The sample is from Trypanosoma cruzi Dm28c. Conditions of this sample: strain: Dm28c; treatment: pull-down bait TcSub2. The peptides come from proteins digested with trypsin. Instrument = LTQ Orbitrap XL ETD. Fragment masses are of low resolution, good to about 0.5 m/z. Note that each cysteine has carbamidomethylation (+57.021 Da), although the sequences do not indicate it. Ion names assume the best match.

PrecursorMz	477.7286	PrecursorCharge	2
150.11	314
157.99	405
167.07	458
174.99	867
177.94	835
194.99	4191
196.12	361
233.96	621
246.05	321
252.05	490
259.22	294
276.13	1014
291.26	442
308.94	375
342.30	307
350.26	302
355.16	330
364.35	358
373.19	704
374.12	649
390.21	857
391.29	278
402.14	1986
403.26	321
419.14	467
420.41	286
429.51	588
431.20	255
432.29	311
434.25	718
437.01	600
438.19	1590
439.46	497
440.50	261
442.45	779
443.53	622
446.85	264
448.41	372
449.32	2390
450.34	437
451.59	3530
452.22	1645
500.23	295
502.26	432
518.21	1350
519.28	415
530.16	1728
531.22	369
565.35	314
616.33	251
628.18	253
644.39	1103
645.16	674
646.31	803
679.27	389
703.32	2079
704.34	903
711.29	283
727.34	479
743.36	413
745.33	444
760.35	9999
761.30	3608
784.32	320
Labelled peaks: [(167.07, "a_2"), (174.99, "y_1"), (194.99, "b_2"), (252.05, "b_3"), (276.13, "y_2"), (373.19, "y_3-NH3"), (390.21, "y_3"), (391.29, "y_3 isotope"), (419.14, "b_5-H2O"), (449.32, "y_8^2+"), (500.23, "y_4-H2O"), (518.21, "y_4"), (519.28, "y_4 isotope"), (565.35, "b_6"), (646.31, "y_5"), (679.27, "b_7"), (703.32, "y_6"), (704.34, "y_6 isotope"), (760.35, "y_7"), (761.30, "y_7 isotope")]
Best hit: GHGGQQNTR - 99%
Modified residues: none
Molecular formula: C36H59N17O14
Calculated mass: 953.4427 Da
Precursor error: -0.1 ppm
Backbone bonds with an ion: 8 of 8
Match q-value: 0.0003
Precursor neutral mass: 953.443 Da